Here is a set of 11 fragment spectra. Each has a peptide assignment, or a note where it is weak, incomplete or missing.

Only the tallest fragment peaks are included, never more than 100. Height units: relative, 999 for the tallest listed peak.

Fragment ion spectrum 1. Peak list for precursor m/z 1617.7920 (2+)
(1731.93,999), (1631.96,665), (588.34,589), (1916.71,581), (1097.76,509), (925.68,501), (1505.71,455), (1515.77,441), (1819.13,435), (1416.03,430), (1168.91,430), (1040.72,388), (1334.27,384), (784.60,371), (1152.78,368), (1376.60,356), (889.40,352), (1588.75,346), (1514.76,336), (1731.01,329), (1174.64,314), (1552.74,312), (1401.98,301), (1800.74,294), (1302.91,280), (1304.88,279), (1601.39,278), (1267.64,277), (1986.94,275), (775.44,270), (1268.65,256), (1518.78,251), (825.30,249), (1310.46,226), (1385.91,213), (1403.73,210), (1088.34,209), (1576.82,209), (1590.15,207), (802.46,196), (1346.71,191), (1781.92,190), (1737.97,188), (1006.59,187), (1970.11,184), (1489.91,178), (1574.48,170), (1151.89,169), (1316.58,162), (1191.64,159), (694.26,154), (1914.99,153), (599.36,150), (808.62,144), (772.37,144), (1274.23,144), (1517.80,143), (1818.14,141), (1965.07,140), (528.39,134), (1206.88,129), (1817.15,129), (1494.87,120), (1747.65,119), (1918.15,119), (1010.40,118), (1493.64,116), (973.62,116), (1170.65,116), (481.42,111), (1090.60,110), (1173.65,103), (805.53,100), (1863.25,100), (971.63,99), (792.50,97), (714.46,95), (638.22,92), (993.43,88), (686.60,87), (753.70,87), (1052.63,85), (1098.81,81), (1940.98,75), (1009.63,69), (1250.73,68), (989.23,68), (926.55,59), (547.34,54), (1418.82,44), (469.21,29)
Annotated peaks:
- 993.43: y10+
- 1737.97: y18+
- 825.30: b8+
- 1731.93: b17+
- 1918.15: b19+ +AD
- 808.62: b8-NH3+
- 1250.73: b13-H2O+
- 1040.72: b11+ or y21++
Rank 1: GLQKIGVETGGDLKTAYADGGPIESGNTDGEGK
Chance of being right: 90%
Could also be: nothing close

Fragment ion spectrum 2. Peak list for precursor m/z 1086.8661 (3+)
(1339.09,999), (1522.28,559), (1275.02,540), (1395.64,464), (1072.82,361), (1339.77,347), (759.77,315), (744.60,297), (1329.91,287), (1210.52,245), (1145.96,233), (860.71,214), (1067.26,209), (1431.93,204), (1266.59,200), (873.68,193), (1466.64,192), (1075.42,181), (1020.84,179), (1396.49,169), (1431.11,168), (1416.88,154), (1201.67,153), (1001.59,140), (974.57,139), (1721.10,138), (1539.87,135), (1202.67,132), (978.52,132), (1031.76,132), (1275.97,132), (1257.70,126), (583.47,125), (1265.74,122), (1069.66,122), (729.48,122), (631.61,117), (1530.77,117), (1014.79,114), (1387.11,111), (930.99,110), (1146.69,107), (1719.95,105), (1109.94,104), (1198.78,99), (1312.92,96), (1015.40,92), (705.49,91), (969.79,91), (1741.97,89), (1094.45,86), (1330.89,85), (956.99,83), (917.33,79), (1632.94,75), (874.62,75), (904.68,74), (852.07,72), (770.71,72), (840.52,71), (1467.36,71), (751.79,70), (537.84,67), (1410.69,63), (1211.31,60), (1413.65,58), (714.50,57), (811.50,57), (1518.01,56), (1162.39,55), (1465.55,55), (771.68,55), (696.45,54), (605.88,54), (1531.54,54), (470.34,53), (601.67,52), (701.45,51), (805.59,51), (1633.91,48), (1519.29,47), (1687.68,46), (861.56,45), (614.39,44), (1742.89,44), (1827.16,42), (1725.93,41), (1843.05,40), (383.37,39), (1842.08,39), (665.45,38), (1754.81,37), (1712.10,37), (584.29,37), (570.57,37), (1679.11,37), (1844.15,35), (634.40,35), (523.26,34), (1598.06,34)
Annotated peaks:
- 631.61: y5+
- 744.60: y6+ +I
- 873.68: y7+ +E
- 1001.59: y8+ +Q
- 1072.82: y9+ +A
- 1201.67: y10+ +E
- 601.67: y10++
- 1329.91: y11+ +Q
- 665.45: y11++
- 1416.88: y12+ +S
- 1518.01: y13+ +T
- 759.77: y13++
- 1632.94: y14+ +D
- 1719.95: y15+ +S
- 860.71: y15++
- 917.33: y16++ +L
- 1145.96: y21++
- 1210.52: y22++ +E
- 1275.02: y23++ +E
- 1339.09: y24++ +K
- 1395.64: y25++ +I
- 1431.11: y26++ +A
- 1466.64: y27++ +A
- 470.34: b5+
- 583.47: b6+ +I
- 840.52: b8+ +KE
- 969.79: b9+ +E
- 1198.78: b12+ +ASA
- 1312.92: b13+ +N
- 1539.87: b15+ +NL
- 770.71: b15++
- 1741.97: b17+ +SD
- 1094.45: b21++
- 614.39: y5-NH3+
- 1265.74: y23-H2O++
- 1020.84: b20-H2O++ or y28+++
- 584.29: b6+ 13C
- 874.62: y7+ 13C
- 1202.67: y10+ 13C
- 1330.89: y11+ 13C
- 1633.91: y14+ 13C
- 1721.10: y15+ 13C
- 1742.89: b17+ 13C
Rank 1: AQQAAIKEEASANNLSDTSQEAQEIQEAKR
Chance of being right: 99%
Could also be: nothing close

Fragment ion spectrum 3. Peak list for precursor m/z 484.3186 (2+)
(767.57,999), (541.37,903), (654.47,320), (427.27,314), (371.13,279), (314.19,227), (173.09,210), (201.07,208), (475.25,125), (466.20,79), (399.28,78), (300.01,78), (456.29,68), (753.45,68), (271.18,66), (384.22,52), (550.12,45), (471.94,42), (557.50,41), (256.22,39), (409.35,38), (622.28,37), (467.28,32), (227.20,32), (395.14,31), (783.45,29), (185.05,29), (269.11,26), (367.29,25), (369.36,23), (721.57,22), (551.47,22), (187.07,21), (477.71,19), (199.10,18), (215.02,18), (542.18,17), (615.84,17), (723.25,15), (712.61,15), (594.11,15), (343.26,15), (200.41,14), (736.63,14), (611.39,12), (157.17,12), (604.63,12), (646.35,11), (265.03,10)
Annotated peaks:
- 541.37: y5+
- 271.18: y5++
- 654.47: y6+ +L
- 767.57: y7+ +I
- 384.22: y7++
- 201.07: b2+ +TV
- 314.19: b3+ +I
- 427.27: b4+ +L
- 409.35: b4-H2O+
- 173.09: a2+
- 399.28: a4+
- 475.25: precursor-H2O++
- 542.18: y5+ 13C
Rank 1: TVILPIVGR
Chance of being right: 99%
Could also be: nothing close

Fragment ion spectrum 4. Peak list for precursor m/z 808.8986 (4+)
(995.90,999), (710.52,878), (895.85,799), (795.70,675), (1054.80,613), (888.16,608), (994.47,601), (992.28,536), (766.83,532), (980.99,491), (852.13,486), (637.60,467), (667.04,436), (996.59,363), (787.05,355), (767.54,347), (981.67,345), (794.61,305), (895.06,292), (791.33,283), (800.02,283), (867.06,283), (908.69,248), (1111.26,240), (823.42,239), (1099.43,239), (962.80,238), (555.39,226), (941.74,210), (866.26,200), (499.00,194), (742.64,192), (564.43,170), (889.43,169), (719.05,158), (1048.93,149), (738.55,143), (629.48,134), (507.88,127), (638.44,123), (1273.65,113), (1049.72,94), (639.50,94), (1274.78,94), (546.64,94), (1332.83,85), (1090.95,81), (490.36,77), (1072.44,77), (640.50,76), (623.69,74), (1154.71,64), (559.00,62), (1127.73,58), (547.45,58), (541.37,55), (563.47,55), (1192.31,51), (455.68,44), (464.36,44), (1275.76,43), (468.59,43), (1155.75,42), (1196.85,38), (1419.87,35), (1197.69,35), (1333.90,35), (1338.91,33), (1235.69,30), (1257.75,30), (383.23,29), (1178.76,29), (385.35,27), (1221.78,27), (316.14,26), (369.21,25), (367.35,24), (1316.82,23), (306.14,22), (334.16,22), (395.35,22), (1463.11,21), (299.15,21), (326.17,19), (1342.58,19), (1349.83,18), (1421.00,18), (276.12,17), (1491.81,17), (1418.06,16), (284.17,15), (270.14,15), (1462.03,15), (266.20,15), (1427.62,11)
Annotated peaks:
- 369.21: y6++
- 852.13: y15++
- 823.42: y22+++
- 866.26: y24+++ +GA
- 995.90: y28+++
- 994.47: b10+
- 1111.26: y20-H2O++
Rank 1: TFTSLSGANDVVAHELTHGVTQETANLEYK
Chance of being right: 90%
Could also be: nothing close

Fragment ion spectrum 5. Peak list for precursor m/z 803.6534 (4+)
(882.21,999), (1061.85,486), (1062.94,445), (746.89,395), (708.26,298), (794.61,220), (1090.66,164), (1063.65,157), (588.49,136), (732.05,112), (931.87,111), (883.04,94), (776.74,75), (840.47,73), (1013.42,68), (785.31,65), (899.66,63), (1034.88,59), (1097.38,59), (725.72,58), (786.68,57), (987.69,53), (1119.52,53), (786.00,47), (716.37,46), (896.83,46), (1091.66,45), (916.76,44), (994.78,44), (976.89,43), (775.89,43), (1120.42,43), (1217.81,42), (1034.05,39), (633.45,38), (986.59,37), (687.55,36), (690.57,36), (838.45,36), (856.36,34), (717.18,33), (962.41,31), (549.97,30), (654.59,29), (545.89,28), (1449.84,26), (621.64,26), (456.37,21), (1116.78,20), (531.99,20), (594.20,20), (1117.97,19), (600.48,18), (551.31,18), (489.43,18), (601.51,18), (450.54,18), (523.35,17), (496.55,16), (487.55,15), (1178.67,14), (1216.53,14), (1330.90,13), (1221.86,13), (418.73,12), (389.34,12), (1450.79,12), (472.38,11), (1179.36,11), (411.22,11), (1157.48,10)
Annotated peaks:
- 899.66: y8+
- 654.59: y12++
- 882.21: y16++
- 588.49: y16+++
- 931.87: y17++ +V
- 1061.85: y19++ +PY
- 708.26: y19+++
- 1097.38: y20++ +A
- 732.05: y20+++
- 856.36: b7+
- 1090.66: b9+ +YA
- 545.89: b9++
- 1449.84: b12+ +PYV
- 838.45: b7-H2O+
- 1091.66: b9+ 13C
- 1450.79: b12+ 13C
Rank 1: YKTMQGFYAPYVPGWDTHGLPIEQALTK
Chance of being right: 90%
Could also be: nothing close

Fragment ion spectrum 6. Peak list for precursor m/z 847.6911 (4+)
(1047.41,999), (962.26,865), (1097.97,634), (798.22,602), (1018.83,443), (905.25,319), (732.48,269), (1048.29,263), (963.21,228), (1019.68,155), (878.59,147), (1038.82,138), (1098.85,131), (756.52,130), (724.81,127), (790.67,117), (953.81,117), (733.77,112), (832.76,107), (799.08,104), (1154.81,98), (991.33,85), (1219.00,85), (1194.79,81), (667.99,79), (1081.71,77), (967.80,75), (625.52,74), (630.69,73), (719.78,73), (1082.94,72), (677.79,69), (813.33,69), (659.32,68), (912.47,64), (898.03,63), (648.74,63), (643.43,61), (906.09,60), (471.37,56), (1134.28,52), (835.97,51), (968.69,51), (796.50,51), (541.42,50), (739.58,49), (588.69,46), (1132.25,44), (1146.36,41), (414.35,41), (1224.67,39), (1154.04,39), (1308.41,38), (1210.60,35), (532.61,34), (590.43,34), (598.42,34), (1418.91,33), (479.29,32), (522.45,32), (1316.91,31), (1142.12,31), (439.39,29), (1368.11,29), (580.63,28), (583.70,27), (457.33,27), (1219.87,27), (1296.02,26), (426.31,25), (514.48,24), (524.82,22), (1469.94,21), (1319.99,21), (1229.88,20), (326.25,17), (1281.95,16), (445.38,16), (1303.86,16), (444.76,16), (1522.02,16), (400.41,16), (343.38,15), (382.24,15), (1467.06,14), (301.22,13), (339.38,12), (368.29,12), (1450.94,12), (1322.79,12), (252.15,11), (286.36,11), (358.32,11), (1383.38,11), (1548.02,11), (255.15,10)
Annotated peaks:
- 625.52: y5+
- 798.22: y14++
- 905.25: y16++ +DV
- 962.26: y17++ +N
- 1018.83: y18++ +I
- 1047.41: y19++ +G
- 1097.97: y20++ +T
- 732.48: y20+++
- 1219.00: y22++ +EI
- 1316.91: y24++ +PV
- 878.59: y24+++
- 414.35: b4+
- 471.37: b5+ +G
- 756.52: b8+ +PST
- 1081.71: b11+ +PVE
- 541.42: b11++
- 1194.79: b12+ +I
- 733.77: b15++ +TGI
- 790.67: b16++ +N
- 1224.67: y10-NH3+
- 739.58: b8-NH3+
Rank 1: IKTAGPSTPVEITGINDVPQAGDRFVVFSDEK
Chance of being right: 90%
Could also be: nothing close

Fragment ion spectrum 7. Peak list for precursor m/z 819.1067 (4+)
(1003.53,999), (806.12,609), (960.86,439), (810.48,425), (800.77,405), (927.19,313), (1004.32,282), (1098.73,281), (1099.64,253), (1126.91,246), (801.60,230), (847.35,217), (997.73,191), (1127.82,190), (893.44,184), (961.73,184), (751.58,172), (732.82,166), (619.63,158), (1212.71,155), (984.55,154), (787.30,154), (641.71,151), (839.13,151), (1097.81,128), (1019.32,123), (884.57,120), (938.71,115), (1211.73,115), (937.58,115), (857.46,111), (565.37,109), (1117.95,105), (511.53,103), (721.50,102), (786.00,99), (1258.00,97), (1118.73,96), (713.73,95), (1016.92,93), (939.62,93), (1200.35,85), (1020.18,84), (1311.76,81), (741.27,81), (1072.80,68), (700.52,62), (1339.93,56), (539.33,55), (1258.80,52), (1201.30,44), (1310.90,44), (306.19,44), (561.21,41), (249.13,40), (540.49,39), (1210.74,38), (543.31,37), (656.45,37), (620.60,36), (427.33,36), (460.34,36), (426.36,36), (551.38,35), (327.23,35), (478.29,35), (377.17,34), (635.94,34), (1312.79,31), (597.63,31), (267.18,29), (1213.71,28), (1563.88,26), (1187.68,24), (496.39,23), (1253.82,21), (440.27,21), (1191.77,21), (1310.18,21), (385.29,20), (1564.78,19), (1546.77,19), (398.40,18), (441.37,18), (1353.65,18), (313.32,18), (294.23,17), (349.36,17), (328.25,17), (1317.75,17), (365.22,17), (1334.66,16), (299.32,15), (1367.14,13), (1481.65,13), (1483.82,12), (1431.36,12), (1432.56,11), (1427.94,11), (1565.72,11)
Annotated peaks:
- 551.38: y4+
- 721.50: y6+ +GL
- 884.57: y7+ +Y
- 1097.81: y19++
- 1200.35: y21++ +FG
- 800.77: y21+++
- 1258.00: y22++ +D
- 893.44: y23+++ +Y
- 927.19: y24+++ +T
- 267.18: b2+ +EH
- 496.39: b5+ +GAT
- 306.19: b3-H2O+
- 377.17: b4-H2O+
- 478.29: b5-H2O+
- 857.46: b8-H2O+
- 511.53: y8++ or b9++
- 619.63: b12++ or y10++
- 641.71: y16+++ or b18+++
- 847.35: y14++ or a8+
- 1003.53: y8-H2O+ or y27+++
- 1019.32: y17++ or b19++
- 1126.91: b21++ or y20++
Rank 1: EHGATTYDFGGTDNDPDKDSEHYGLWAFK
Chance of being right: 99%
Could also be: nothing close

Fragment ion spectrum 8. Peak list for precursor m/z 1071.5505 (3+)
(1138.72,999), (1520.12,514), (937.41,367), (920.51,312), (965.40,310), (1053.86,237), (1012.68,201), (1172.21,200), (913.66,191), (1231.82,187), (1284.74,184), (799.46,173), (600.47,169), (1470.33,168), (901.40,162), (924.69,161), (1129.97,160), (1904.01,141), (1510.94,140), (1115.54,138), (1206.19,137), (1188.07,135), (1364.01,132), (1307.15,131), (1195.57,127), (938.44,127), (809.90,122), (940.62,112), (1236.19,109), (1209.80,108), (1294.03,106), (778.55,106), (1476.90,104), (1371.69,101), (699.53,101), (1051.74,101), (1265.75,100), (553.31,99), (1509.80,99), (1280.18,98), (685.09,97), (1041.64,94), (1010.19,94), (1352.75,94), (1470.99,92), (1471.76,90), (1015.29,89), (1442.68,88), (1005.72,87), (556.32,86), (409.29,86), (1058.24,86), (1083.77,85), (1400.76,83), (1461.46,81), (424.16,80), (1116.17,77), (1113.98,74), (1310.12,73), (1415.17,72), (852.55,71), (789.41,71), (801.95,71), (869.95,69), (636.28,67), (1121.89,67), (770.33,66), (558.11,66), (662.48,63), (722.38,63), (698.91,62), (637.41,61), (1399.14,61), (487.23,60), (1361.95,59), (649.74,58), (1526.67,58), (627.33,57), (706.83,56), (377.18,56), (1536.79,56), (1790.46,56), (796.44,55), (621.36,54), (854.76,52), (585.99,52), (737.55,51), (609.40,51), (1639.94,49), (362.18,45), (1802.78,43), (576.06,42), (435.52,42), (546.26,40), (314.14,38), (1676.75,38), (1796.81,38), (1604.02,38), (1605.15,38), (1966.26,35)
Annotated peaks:
- 487.23: y4+
- 600.47: y5+ +I
- 799.46: y7+ +QA
- 913.66: y8+ +N
- 1012.68: y9+ +V
- 1083.77: y10+ +A
- 965.40: y18++
- 1138.72: y21++ +PSY
- 1188.07: y22++ +V
- 937.41: b8+
- 1284.74: b11+ +PSY
- 1371.69: b12+ +S
- 1307.15: b24++
- 1364.01: b25++ +I
- 1470.33: b27++ +NV
- 1520.12: b28++ +V
- 1236.19: y23-H2O++
- 920.51: b8-NH3+
- 1461.46: b27-H2O++
- 1510.94: b28-H2O++
- 609.40: a5+
- 938.44: b8+ 13C
Rank 1: YNFIVSNVPSYSPNSIAEFAVNQAINVVR
Chance of being right: 90%
Could also be: nothing close

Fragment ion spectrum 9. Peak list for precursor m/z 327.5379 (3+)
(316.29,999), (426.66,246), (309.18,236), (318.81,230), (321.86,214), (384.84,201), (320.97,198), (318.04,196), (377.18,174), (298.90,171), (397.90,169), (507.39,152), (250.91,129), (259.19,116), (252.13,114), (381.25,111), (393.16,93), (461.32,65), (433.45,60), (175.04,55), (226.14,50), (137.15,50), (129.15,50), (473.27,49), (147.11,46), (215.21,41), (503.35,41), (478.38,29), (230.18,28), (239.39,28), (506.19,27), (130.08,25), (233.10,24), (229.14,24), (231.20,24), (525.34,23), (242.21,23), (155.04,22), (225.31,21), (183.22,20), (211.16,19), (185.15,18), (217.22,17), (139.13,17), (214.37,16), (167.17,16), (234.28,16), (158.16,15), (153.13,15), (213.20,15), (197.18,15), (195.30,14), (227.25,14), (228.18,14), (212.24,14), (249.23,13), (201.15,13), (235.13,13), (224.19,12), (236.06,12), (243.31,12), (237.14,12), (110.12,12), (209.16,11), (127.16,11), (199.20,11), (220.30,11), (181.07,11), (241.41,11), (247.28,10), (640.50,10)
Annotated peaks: none
Rank 1: none found

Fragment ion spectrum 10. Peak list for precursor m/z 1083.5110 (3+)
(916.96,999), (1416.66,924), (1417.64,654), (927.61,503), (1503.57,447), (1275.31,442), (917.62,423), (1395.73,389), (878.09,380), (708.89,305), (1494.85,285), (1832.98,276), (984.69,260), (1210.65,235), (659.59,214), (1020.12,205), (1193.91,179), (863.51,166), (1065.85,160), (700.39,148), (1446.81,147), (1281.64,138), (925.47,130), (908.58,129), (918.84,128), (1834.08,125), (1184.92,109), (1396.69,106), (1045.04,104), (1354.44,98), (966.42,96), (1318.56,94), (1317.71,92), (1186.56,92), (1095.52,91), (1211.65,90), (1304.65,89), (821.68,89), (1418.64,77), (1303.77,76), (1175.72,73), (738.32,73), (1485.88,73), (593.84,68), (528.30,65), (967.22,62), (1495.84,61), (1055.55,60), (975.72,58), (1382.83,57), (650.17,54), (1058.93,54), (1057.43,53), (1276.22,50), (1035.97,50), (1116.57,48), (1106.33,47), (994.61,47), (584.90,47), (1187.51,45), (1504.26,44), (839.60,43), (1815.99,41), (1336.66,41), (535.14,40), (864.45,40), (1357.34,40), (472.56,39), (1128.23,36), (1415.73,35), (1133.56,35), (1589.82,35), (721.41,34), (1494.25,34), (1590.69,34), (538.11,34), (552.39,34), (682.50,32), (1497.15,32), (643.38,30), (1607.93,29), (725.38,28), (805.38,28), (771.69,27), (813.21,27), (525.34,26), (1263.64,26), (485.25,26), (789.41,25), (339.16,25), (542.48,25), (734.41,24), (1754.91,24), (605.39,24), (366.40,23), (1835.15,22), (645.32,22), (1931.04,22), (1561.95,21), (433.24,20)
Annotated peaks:
- 485.25: y4+
- 542.48: y5+ +G
- 643.38: y6+ +T
- 700.39: y7+ +G
- 863.51: y8+ +Y
- 994.61: y9+ +M
- 1095.52: y10+ +T
- 1210.65: y11+ +D
- 1281.64: y12+ +A
- 1395.73: y13+ +N
- 1494.85: y14+ +V
- 1607.93: y15+ +L
- 1832.98: y17+ +PQ
- 916.96: y17++
- 966.42: y18++ +V
- 605.39: b5+
- 1055.55: b9+
- 528.30: b9++
- 1186.56: b10+ +M
- 593.84: b10++
- 1317.71: b11+ +M
- 659.59: b11++
- 1416.66: b12+ +V
- 708.89: b12++
- 821.68: b14++ +PQ
- 1754.91: b15+ +L
- 878.09: b15++
- 927.61: b16++ +V
- 984.69: b17++ +N
- 1020.12: b18++ +A
- 1128.23: b20++ +DT
- 1193.91: b21++ +M
- 1275.31: b22++ +Y
- 1303.77: b23++ +G
- 1354.44: b24++ +T
- 1446.81: b26++ +GQ
- 1503.57: b27++ +L
- 525.34: y5-NH3+
- 682.50: y7-H2O+
- 1263.64: y12-H2O+
- 1589.82: y15-H2O+
- 1815.99: y17-NH3+
- 645.32: b6-NH3+
- 1494.25: b27-H2O++
- 1184.92: b21-H2O++ or b21-NH3++
- 864.45: y8+ 13C
- 1187.51: b10+ 13C
- 1211.65: y11+ 13C
- 1318.56: b11+ 13C
- 1396.69: y13+ 13C
- 1417.64: b12+ 13C
- 1495.84: y14+ 13C
- 1590.69: y15-H2O+ 13C
- 1834.08: y17+ 13C
Rank 1: HTTQHGYTEMMVPQLVNADTMYGTGQLPK
Chance of being right: 99%
Could also be: nothing close

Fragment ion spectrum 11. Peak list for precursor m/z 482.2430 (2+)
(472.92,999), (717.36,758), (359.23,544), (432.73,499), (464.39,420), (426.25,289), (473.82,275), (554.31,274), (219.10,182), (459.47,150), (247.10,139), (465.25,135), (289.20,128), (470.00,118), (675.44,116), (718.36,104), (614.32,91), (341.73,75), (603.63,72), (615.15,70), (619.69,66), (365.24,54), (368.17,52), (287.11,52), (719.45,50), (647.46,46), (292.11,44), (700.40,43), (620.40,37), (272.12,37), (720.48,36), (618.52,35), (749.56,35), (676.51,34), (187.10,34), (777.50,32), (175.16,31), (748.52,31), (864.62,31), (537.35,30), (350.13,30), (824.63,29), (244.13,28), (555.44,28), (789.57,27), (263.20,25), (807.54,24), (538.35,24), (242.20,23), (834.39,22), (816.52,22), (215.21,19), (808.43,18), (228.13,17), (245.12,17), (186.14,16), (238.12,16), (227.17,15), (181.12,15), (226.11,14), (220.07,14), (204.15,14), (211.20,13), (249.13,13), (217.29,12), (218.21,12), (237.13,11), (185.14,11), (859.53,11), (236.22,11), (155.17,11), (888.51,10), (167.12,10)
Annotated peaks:
- 175.16: y1+ +R
- 289.20: y2+ +N
- 426.25: y3+ +H
- 554.31: y4+ +Q
- 717.36: y5+ +Y
- 359.23: y5++
- 432.73: y6++ +F
- 247.10: b2+ +VF
- 675.44: b5+ +YQH
- 272.12: y2-NH3+
- 537.35: y4-NH3+
- 700.40: y5-NH3+
- 219.10: a2+
- 472.92: precursor-H2O++
- 555.44: y4+ 13C
- 676.51: b5+ 13C
- 718.36: y5+ 13C
Rank 1: VFYQHNR
Chance of being right: 99%
Could also be: nothing close

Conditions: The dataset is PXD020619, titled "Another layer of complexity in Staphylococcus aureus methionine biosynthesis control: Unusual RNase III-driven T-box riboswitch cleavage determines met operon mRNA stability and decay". The analysed material came from Staphylococcus aureus subsp. aureus str. Newman. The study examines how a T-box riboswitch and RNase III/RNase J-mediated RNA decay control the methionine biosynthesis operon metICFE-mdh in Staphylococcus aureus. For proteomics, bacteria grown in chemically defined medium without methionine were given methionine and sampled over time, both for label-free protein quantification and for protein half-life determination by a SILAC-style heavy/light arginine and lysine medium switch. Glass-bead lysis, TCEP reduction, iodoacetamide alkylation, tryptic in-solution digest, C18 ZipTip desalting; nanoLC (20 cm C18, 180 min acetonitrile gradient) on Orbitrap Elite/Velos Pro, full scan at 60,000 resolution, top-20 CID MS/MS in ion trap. The peptides come from proteins digested with trypsin. Fragment masses are of low resolution, good to about 0.5 m/z.